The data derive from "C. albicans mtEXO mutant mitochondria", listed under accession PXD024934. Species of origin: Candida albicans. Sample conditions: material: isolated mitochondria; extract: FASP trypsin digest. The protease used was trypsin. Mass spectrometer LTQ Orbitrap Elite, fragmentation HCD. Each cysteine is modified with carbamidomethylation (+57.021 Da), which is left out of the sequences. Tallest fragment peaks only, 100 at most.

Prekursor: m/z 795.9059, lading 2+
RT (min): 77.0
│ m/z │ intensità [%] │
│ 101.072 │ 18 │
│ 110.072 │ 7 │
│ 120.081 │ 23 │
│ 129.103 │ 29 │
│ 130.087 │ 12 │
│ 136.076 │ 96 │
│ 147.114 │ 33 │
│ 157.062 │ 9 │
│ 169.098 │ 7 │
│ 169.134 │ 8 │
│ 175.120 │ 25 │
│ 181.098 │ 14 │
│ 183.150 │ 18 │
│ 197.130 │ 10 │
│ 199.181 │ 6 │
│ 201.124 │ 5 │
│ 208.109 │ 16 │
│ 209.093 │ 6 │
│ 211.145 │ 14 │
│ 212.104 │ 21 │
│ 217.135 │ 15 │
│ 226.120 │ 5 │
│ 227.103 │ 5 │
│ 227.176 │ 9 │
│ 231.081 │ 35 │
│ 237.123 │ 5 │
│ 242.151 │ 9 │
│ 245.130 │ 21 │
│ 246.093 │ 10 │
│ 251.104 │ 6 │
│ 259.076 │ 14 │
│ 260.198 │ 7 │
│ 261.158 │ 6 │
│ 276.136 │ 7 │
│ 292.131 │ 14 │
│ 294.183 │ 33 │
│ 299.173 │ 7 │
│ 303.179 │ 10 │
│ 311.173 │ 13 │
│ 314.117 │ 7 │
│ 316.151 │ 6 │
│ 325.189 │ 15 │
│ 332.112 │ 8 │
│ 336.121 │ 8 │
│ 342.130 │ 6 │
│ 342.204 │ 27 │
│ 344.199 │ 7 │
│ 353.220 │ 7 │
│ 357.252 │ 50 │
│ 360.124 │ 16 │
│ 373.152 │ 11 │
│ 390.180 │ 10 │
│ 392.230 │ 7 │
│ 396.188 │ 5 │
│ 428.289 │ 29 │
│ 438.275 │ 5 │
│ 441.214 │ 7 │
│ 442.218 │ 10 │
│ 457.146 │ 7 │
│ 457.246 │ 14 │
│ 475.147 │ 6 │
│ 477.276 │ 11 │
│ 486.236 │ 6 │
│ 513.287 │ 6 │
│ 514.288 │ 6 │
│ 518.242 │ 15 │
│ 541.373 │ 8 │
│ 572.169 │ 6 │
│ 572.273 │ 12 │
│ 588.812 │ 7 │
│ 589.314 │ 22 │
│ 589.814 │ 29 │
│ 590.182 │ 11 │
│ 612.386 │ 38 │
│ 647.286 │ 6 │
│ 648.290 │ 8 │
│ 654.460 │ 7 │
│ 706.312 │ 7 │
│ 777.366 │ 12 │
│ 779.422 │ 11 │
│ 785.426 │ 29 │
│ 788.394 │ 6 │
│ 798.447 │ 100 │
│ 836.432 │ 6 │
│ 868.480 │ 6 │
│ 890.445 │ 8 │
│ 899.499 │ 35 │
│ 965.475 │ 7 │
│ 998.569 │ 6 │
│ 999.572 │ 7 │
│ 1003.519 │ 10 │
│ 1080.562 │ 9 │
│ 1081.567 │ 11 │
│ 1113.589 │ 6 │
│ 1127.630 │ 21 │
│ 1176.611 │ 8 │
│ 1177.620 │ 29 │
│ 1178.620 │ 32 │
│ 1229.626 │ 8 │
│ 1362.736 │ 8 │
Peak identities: 147.114 is y1, 260.198 is y2, 357.252 is y3, 428.289 is y4, 541.373 is y5, 654.460 is y6, 1127.630 is y10, 336.121 is b3, 129.103 is y1-H2O, 130.087 is y1-NH3, 101.072 is imm Q, 136.076 is imm Y
Best match: GDYQGCQQLLAPIK [99%]
Modified residues: only the fixed ones | Elemental formula: C69H111N19O22S | Calculated monoisotopic mass: 1589.7872 Da | Error: +6.3 ppm | Explained intensity: 22% | From protein: Proteasome regulatory particle lid subunit (RPN12, Q59SD0) | Location: 17-30